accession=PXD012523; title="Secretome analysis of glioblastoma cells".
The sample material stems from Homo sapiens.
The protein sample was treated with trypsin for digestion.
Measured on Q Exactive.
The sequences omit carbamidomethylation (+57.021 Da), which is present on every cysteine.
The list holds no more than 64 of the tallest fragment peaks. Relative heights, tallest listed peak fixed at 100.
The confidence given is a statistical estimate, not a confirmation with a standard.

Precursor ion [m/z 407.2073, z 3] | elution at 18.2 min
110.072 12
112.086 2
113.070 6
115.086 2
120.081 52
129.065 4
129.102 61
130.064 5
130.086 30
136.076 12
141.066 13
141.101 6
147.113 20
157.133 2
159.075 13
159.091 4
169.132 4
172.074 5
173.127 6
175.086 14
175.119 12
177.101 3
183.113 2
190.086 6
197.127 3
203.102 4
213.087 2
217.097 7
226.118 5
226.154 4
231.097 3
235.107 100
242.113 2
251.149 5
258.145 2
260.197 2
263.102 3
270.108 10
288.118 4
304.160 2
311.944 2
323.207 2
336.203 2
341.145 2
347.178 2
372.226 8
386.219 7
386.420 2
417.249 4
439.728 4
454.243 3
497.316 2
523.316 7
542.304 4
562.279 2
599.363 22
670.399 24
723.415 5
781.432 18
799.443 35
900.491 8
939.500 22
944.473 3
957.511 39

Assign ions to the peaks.
147.113 [y1], 372.226 [y3], 599.363 [y5], 670.399 [y6], 799.443 [y7], 900.491 [y8], 957.511 [y9], 263.102 [b2], 129.102 [y1-H2O], 130.086 [y1-NH3], 258.145 [y2-NH3], 781.432 [y7-H2O], 939.500 [y9-H2O], 235.107 [a2], 141.066 [int GT-H2O], 159.075 [int GT], 203.102 [int TE-CO], 213.087 [int TE-H2O], 226.118 [int PQ], 231.097 [int TE], 270.108 [int GTE-H2O], 288.118 [int GTE], 112.086 [imm(R-NH3)], 120.081 [imm(F)]

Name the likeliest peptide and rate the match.
DFGTEAARPQK
Confidence in the match: confident

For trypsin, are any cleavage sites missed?
There are none.

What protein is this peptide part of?
Sclerostin (SOST, Q9BQB4), residues 181 to 191.